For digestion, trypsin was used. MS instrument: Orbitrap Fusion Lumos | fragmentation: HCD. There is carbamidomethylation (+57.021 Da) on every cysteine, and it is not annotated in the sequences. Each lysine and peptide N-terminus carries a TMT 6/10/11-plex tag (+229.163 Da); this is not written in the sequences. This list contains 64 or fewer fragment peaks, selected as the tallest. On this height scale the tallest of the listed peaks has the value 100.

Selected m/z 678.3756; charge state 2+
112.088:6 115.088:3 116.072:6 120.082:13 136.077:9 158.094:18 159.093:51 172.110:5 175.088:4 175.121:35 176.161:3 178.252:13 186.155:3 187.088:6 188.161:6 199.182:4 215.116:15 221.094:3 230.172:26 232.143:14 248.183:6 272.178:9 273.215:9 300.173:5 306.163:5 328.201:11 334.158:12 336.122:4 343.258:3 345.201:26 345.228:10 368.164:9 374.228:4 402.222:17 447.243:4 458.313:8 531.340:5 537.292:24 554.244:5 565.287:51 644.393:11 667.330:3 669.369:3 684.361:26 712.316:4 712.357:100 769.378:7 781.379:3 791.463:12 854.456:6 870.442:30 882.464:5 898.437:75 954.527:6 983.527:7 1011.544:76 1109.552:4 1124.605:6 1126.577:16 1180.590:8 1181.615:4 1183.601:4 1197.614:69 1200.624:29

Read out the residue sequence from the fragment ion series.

Precursor record: m/z 678.3756 | charge 2+ | neutral mass 1354.737 Da.

For the y series, read from the C-terminus and start from water plus a proton (19.018):
y1 175.121: +156.103 = R
y2 232.143: +57.022 = G
y3 345.228: +113.085 = L/I
y4 458.313: +113.085 = L/I
y5 644.393: +186.080 = W
y6 791.463: +147.070 = F
y7 954.527: +163.064 = Y
y8 1011.544: +57.017 = G
How far from the last y ion to MH+? 344.20 = D with the terminal +229.16

With a proton (1.007) as the starting point, the b ladder from the N-terminus reads:
b1 345.201: +344.194 = D with the terminal +229.16
b2 402.222: +57.021 = G
b3 565.287: +163.065 = Y
b4 712.357: +147.070 = F
b5 898.437: +186.080 = W
b7 1124.605: +226.168 = a mass that would fit L/I + L/I
Last b ion to whole peptide (MH+, less water): 213.13 = a mass that would fit G + R, or N + V

The peptide matched here is DGYFWILGR; its mass is calculated as 1354.724 Da. Note that the steps do not separate L from I.

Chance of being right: 99%
Labelled peaks:
112.088,Imm-R-NH3
120.082,Imm-F
136.077,Imm-Y
158.094,y1-NH3
159.093,Imm-W
175.121,y1
215.116,y2-NH3
221.094,internal GY
230.172,whole tag
232.143,y2
272.178,internal WI-CO
300.173,internal WI
306.163,internal FW-CO
328.201,y3-NH3
334.158,internal FW
345.201,b1
345.228,y3
368.164,internal GYF
374.228,a2
402.222,b2
447.243,internal FWI
458.313,y4
537.292,a3
554.244,internal GYFW
565.287,b3
644.393,y5
669.369,prec-H2O^2
684.361,a4
712.357,b4
791.463,y6
870.442,a5
898.437,b5
954.527,y7
1011.544,y8
1124.605,b7